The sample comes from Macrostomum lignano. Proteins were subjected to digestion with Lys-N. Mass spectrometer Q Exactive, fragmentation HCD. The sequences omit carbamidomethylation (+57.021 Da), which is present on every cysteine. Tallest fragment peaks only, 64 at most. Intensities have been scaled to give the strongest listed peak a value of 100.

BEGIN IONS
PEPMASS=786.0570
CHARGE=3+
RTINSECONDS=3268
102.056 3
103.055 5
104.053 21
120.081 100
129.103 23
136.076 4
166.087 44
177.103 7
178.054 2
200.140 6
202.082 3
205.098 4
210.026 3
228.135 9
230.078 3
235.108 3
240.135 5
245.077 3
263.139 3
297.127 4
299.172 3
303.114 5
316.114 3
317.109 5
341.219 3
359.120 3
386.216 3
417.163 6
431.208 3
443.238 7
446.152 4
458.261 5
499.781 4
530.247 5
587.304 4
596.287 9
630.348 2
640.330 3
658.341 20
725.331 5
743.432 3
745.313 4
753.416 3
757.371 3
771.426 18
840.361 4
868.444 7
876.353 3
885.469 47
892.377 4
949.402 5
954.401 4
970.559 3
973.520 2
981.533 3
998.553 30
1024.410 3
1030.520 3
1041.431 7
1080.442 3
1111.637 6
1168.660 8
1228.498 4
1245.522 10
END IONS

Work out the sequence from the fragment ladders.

The precursor at m/z 786.0570, charge 3+, has a neutral mass of 2355.149 Da.

The y series is read from the C-terminus and starts from water plus a proton (19.018):
y1 166.087: +147.069 = F
y2 297.127: +131.040 = M
y 596.287: +299.160 = possibly L/I + W
y 725.331: +129.044 = E
y 840.361: +115.030 = D
y 954.401: +114.040 = N
y 1041.431: +87.030 = S
y 1245.522: +204.091 = possibly F + G
From: last y ion; to: whole peptide (MH+); difference: 1110.63 = an open gap

b series from the N-terminal end, starting value H+ (1.007):
b 458.261: +457.254 = an open gap
b 587.304: +129.043 = E
b 658.341: +71.037 = A
b 771.426: +113.085 = L/I
b 885.469: +114.043 = N
b 998.553: +113.084 = L/I
b 1111.637: +113.084 = L/I
b 1168.660: +57.023 = G

Across the two ladders, b 1168.660 to the complement of y 1041.431: 147.07 = F

Together the steps give {457.254}EALNLLGFSNDE{299.160}MF, with each open stretch written as its mass. Each L may be isoleucine.

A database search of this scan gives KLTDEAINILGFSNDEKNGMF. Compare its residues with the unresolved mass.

KLTD weighs 457.254, for the gap of 457.254.
KNG weighs 299.159, for the gap of 299.160.
Calculated mass 2355.142 Da; observed 2355.149 Da.

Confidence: confident
Peak identities: [(166.087, "y1+"), (297.127, "y2+"), (596.287, "y5+"), (725.331, "y6+"), (840.361, "y7+"), (954.401, "y8+"), (1041.431, "y9+"), (1245.522, "y11+"), (458.261, "b4+"), (587.304, "b5+"), (658.341, "b6+"), (771.426, "b7+"), (386.216, "b7++"), (885.469, "b8+"), (443.238, "b8++"), (998.553, "b9+"), (499.781, "b9++"), (1111.637, "b10+"), (1168.660, "b11+"), (1030.520, "b19++"), (1024.410, "y9-NH3+"), (1228.498, "y11-NH3+"), (640.330, "b6-H2O+"), (753.416, "b7-H2O+"), (868.444, "b8-NH3+"), (981.533, "b9-NH3+"), (630.348, "a6+"), (743.432, "a7+"), (970.559, "a9+"), (177.103, "int(GF-CO)"), (200.140, "int(IN-CO)"), (202.082, "int(SN)"), (205.098, "int(GF)"), (228.135, "int(IN)"), (230.078, "int(ND)"), (235.108, "int(FS)"), (245.077, "int(DE)"), (299.172, "int(AIN)"), (303.114, "int(NGM)"), (316.114, "int(DEA)"), (317.109, "int(SND)"), (341.219, "int(INI)"), (359.120, "int(NDE)"), (417.163, "int(TDEA)"), (431.208, "int(KNGM)"), (446.152, "int(SNDE)"), (102.056, "imm(E)"), (104.053, "imm(M)"), (120.081, "imm(F)")]